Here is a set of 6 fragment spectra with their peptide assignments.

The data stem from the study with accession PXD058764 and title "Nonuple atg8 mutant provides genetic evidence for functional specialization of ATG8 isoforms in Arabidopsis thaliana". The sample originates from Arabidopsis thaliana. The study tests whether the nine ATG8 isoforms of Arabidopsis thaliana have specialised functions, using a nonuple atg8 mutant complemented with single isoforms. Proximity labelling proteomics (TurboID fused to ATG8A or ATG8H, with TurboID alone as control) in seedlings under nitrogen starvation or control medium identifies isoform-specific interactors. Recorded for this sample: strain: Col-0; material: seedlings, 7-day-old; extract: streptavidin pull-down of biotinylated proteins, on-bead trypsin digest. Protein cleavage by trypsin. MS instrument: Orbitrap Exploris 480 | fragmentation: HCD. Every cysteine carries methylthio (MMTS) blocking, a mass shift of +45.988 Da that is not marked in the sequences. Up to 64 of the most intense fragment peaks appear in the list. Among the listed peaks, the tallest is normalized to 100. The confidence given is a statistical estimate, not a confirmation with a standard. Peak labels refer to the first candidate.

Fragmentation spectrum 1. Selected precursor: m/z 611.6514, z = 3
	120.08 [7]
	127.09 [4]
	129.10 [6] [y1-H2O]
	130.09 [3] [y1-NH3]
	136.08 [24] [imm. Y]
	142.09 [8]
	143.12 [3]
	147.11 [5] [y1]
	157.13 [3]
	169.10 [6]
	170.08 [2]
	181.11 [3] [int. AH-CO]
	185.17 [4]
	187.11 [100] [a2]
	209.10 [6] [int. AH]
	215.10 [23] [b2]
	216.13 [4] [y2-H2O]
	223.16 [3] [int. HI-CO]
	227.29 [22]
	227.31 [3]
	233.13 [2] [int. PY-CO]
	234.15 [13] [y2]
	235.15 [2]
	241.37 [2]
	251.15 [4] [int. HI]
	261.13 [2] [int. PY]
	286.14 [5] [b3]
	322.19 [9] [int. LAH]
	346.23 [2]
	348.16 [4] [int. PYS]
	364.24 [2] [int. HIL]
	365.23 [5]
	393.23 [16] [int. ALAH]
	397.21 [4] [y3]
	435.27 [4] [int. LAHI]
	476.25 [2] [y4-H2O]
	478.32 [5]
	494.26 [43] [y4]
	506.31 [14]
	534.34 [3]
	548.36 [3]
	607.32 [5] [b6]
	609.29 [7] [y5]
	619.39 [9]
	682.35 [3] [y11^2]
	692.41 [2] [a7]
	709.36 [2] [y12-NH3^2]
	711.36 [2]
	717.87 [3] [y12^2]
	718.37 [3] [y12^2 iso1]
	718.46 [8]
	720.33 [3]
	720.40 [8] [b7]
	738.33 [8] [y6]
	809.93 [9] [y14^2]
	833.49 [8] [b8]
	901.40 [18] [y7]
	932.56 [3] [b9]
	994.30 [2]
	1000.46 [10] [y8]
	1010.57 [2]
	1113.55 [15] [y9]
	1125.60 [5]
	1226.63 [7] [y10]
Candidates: {"DVALAHILVYEDPYSK": "99%"}
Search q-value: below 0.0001

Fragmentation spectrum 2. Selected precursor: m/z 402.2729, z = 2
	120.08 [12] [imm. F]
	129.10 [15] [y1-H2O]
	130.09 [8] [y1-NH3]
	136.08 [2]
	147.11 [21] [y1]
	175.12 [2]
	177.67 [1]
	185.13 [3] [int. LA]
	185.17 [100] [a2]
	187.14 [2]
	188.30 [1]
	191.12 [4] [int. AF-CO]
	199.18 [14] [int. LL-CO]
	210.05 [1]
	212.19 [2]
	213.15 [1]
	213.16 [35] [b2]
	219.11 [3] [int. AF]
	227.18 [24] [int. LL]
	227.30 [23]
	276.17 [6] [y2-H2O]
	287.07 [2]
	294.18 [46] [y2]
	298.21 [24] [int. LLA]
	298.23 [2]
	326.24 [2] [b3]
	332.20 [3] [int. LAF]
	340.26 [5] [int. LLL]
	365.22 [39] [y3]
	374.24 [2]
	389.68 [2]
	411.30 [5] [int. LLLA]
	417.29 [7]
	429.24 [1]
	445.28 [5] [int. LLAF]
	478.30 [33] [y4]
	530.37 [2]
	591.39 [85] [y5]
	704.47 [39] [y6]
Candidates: {"VLLLAFK": "99%"}
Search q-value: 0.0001

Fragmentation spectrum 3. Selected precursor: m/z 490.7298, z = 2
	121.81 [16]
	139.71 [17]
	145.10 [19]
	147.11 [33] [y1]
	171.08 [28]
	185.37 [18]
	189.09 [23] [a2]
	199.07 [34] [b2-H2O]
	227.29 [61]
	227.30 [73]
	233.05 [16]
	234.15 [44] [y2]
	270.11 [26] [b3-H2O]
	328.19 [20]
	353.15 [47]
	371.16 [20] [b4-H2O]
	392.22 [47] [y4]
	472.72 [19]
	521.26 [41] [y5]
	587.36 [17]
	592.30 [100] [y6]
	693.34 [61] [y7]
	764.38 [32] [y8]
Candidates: {"ESATAESASK": "99%"}
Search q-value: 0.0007

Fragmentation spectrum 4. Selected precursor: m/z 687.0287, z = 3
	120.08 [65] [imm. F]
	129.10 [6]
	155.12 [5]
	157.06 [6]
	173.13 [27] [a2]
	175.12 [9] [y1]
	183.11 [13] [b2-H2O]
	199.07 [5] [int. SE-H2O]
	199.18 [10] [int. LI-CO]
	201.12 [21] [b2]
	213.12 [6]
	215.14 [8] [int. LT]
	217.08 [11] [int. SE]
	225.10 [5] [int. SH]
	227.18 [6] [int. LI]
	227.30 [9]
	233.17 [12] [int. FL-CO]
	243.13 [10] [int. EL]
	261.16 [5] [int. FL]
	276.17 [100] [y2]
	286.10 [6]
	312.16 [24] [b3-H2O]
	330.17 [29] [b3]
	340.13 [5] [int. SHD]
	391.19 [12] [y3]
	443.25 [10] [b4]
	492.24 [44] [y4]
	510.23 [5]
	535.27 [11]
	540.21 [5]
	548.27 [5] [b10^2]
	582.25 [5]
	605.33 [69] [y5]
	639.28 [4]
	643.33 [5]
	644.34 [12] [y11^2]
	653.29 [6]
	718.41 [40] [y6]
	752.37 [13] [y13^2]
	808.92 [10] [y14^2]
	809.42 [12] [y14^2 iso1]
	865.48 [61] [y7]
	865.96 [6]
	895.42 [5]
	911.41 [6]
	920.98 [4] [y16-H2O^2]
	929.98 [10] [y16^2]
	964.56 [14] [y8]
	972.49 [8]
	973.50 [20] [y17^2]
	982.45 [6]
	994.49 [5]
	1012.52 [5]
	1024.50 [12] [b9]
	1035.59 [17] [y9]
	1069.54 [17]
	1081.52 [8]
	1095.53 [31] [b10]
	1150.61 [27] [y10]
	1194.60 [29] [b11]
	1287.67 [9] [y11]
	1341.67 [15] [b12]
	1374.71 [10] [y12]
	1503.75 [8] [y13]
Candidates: {"LSELIESHDAVFLLTDTR": "99%"}
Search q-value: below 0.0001

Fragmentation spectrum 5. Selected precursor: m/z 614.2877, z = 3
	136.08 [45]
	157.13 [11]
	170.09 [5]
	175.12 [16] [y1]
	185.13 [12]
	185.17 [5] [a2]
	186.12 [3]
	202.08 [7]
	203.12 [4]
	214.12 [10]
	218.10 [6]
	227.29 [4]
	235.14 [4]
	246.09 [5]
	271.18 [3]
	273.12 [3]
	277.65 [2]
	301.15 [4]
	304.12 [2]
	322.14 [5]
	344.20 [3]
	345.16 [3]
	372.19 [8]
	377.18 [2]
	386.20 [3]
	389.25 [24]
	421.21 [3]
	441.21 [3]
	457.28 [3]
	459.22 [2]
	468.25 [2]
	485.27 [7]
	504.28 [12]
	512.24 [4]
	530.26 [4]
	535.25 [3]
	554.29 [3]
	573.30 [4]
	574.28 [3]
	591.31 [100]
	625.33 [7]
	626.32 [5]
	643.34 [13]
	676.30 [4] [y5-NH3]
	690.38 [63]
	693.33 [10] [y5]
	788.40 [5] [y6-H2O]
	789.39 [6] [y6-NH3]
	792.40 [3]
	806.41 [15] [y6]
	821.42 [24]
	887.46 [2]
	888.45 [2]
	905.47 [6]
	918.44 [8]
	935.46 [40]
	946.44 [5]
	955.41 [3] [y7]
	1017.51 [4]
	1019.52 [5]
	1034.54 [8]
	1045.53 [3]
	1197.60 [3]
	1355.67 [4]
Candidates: {"IVTSEIDQCLNQEFR": "90%"}
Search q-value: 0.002

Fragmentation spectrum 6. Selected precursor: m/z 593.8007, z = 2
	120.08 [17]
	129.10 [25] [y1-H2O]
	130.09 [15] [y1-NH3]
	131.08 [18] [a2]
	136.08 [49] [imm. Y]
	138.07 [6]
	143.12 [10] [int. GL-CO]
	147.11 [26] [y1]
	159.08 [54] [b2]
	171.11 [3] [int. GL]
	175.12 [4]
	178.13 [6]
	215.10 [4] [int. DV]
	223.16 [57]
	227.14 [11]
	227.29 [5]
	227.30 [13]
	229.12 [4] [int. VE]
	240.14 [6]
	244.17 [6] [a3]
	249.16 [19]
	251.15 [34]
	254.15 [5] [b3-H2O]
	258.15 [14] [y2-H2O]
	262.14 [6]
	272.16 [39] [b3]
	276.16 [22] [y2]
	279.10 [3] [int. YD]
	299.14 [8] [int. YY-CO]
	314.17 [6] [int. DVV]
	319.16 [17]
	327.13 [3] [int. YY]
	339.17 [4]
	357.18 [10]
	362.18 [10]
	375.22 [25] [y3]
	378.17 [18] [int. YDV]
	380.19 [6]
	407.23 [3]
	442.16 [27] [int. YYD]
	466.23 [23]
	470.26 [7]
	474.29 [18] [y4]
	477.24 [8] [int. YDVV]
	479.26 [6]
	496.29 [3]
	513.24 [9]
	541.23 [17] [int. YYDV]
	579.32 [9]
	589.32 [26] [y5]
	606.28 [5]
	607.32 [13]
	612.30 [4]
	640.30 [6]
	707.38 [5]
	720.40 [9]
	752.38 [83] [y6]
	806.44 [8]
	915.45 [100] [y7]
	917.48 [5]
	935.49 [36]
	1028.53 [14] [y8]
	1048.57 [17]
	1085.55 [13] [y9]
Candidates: {"TGLYYDVVEK": "99%"}
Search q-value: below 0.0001